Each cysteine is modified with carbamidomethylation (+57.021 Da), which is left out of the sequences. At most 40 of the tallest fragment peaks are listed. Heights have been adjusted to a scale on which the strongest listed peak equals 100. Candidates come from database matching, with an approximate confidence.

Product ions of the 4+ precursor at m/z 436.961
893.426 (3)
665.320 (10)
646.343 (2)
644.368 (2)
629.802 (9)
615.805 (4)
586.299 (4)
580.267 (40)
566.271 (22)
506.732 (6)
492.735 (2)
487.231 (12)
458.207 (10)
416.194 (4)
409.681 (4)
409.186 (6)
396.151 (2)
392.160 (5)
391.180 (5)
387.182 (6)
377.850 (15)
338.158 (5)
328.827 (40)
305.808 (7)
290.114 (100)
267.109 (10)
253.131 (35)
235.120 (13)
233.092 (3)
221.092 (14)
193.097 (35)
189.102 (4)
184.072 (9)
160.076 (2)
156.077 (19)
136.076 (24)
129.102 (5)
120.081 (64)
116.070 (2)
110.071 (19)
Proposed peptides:
1) HEEHERPPFVAYPH: 0.99
Mods: none | Formula: C80H109N23O22 | Calculated mass: 1743.8118 Da | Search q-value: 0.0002 | Source protein: Cytochrome c oxidase subunit 6A1, mitochondrial (Cox6a1, P43024) | Species: Mus musculus | Precursor neutral mass: 1743.815 Da | Peptide ends: one end was not made by the enzyme | Residues the ladder does not order: H1-E2, H4-R6
Fragment ions: 156.077 = y1, 253.131 = y2, 416.194 = y3, 487.231 = y4, 586.299 = y5, 267.109 = b2, 396.151 = b3, 409.681 = b6++, 458.207 = b7++, 305.808 = b7+++, 506.732 = b8++, 338.158 = b8+++, 580.267 = b9++, 387.182 = b9+++, 629.802 = b10++, 665.320 = b11++, 235.120 = y2-H2O, 110.071 = imm(H), 120.081 = imm(F), 136.076 = imm(Y)

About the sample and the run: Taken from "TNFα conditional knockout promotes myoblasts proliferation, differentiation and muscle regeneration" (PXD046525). This one is from Mus musculus. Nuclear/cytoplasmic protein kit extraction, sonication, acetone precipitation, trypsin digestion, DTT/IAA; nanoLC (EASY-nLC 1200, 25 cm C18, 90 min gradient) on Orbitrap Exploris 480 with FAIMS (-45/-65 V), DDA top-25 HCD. The sample: material: primary myoblasts; genotype: floxed control (Tnf flox); time: 2 days differentiation; extract: cytoplasmic protein fraction. Cleaved with trypsin. Acquisition details: instrument Orbitrap Exploris 480, fragmentation HCD.